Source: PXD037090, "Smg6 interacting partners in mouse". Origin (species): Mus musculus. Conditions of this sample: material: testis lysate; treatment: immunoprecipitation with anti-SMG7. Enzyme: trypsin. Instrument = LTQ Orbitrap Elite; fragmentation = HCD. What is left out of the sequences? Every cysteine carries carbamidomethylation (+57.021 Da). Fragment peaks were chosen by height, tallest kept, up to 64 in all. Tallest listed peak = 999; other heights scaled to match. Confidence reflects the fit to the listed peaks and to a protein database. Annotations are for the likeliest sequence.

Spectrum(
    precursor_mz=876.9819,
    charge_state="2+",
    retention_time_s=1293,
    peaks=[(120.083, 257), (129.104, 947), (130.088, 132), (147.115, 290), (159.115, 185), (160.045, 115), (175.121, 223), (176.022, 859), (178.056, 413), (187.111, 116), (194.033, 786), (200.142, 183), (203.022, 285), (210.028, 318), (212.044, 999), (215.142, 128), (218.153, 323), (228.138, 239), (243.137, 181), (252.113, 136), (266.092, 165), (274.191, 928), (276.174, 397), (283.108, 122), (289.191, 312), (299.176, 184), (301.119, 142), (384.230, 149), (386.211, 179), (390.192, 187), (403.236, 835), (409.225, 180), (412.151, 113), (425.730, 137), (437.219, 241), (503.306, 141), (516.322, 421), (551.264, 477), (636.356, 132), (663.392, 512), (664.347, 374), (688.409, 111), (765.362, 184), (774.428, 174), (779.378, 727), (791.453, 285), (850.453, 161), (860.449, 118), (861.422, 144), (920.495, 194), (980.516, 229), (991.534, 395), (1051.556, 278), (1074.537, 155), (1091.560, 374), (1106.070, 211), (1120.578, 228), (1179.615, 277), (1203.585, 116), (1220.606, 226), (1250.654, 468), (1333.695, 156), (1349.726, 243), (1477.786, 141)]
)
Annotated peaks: 274.191 y2, 1250.654 y11, 276.174 b2, 1051.556 y9, 1179.615 y10, 120.083 Imm-F, 1349.726 y12, 980.516 y8, 175.121 y1, 299.176 internal QVA, 1477.786 y13, 503.306 b4, 688.409 y6
Hits: {"FKQVAQAYEVLSDVR": "very likely, 90%"}
Modifications: none; Molecular formula: C79H125N21O24; Calculated mass: 1751.9206 Da; Bond coverage: 9 of 14; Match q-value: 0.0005; From protein: DnaJ homolog subfamily B member 3 (Dnajb3, O35723); Position in protein: 46-60